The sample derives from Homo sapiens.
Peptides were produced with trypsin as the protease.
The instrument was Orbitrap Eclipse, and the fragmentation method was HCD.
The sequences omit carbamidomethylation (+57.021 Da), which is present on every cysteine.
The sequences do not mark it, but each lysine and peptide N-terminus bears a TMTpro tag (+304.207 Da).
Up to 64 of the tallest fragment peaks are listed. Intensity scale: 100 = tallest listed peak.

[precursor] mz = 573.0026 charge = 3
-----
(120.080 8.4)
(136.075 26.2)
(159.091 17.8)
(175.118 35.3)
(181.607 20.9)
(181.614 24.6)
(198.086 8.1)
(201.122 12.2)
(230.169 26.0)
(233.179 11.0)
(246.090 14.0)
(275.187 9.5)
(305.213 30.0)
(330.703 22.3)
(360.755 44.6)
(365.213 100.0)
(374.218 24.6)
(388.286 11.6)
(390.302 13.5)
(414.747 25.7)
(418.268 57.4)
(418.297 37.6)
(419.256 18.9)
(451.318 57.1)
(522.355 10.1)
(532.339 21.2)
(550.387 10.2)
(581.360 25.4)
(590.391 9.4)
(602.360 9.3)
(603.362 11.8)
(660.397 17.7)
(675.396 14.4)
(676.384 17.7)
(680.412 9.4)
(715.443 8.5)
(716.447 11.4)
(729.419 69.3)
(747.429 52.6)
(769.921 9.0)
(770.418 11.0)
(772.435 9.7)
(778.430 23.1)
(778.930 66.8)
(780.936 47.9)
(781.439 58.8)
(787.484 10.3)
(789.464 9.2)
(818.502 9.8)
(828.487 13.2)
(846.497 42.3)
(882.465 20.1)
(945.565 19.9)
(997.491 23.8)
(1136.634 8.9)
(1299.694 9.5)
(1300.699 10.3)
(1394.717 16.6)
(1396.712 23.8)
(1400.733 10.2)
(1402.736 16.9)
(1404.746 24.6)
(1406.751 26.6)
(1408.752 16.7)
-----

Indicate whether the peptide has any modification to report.
None.

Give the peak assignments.
418.268: y4++
360.755: y3++
418.297: b1
175.118: y1
305.213: intact tag
136.075: imm Y
581.360: b2
997.491: b5
882.465: b4
159.091: imm W
390.302: a1
1300.699: y7 13C
818.502: y4-NH3
1299.694: y7
590.391: y2-NH3
1136.634: y6

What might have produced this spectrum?
LYWDDLKR
Probability: 95%

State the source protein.
Transferrin receptor protein 1 (TFRC, P02786), residues 122 to 129.